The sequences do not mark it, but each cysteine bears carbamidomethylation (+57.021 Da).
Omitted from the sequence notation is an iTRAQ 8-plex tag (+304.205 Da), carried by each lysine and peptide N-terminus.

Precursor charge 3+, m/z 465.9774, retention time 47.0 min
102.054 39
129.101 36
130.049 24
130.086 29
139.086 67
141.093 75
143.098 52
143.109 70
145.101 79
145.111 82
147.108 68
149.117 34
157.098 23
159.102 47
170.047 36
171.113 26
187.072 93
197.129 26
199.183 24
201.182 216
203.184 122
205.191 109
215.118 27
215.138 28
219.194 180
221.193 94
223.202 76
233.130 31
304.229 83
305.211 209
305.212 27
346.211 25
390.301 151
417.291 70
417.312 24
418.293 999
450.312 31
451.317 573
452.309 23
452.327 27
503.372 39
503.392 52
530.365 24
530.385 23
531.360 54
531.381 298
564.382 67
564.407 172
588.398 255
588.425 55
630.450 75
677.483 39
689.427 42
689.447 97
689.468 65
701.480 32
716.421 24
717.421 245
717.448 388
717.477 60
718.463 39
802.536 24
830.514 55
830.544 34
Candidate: LIVALMK (moderate, 75%) or LLGPLFK (very weak, 10%)
Neutral mass: 1394.910 Da
Assignments, assuming the first: 418.293 [b1], 451.317 [y1], 531.381 [b2], 390.301 [a1], 630.450 [b3], 503.392 [a2], 701.480 [b4], 305.212 [tag ion]

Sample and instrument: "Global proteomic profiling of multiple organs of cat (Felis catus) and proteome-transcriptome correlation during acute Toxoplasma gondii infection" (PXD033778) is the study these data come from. Derived from Felis catus. Sample details: time: 7 days post-infection. Proteins were subjected to digestion with trypsin. The mass spectrometer used for acquisition was TripleTOF 5600.